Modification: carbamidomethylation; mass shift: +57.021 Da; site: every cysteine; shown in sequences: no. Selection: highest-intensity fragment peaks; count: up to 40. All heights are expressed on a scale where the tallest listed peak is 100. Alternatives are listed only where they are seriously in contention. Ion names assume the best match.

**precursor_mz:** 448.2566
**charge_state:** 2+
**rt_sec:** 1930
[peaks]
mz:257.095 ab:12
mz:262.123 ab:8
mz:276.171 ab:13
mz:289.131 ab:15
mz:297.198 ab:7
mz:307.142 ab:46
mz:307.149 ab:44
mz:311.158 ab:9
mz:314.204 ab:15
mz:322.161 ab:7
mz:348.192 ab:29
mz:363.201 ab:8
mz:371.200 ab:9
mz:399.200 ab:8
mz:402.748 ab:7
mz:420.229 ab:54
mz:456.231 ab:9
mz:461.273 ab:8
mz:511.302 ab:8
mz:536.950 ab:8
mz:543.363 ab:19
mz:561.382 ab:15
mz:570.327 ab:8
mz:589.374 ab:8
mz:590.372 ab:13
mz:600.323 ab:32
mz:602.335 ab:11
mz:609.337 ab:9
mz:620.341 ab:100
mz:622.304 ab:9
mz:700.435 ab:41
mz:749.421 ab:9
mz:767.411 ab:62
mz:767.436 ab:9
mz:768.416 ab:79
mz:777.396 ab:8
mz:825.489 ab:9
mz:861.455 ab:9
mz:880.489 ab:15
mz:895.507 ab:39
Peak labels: 307.14 is y2 +CK, 420.23 is y3 +L, 620.34 is y5 +SI, 767.41 is y6 +F, 276.17 is b2 +KF, 363.20 is b3 +S, 589.37 is b5 +IL, 289.13 is y2-H2O, 602.34 is y5-H2O, 895.51 is p, 314.20 is internal-SIL, 348.19 is internal-FSI, 461.27 is internal-FSIL
Leading candidate: KFSILCK - 99%
Chemical formula: C41H70N10O10S
Calculated monoisotopic mass: 894.4997 Da
Precursor error: -1.2 ppm
Explained intensity: 49%
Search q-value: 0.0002
Neutral mass: 894.499 Da
Order not shown by the fragments: C6-K7

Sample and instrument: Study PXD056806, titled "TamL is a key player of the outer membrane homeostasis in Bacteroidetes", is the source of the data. Species: Flavobacterium johnsoniae. Experimental condition: medium: CYE medium. Enzyme: trypsin. Instrument used: timsTOF Pro.